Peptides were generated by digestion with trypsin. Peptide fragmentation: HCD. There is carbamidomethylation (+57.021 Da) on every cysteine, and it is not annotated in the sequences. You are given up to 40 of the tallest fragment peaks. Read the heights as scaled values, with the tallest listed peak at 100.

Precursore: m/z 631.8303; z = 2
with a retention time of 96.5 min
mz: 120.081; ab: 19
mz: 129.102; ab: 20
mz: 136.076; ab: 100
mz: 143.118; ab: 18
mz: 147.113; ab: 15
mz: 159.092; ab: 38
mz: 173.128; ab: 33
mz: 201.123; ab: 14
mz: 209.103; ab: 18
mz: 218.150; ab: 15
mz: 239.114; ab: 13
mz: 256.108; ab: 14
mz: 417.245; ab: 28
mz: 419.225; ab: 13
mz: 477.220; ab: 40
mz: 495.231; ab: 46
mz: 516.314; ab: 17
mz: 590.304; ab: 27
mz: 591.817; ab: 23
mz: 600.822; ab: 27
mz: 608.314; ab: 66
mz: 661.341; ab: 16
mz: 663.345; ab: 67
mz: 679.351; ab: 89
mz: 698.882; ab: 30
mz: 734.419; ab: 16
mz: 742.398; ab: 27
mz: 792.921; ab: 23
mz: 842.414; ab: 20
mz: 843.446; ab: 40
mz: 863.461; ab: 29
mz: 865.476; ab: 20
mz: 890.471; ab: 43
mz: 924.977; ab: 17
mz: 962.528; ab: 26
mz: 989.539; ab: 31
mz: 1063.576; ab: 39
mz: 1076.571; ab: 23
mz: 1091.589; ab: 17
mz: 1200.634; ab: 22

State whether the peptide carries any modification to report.
Negative.

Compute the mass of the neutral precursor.
It is 1261.646 Da, since (m/z − 1.00728) × 2 gives that value.

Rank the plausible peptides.
WSVGGLPFTGNK
Confidence: 0.99
Competing matches: -

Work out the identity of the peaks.
b7-H2O = 679.351, y6 = 663.345, y9 = 890.471, imm(W) = 159.092, y10 = 989.539, y11 = 1076.571, y1-H2O = 129.102, imm(F) = 120.081, y1 = 147.113, b2-H2O = 256.108, y4 = 419.225

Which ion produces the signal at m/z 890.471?
The signal at m/z 890.471 corresponds to y9, namely the last 9 residues (GGLPFTGNK), charge 1+.

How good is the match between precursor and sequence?
Theoretical m/z = 631.8300, thus error = +0.4 ppm.

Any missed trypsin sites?
No, none.

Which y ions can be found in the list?
y1, y4, y6, y9, y10 and y11.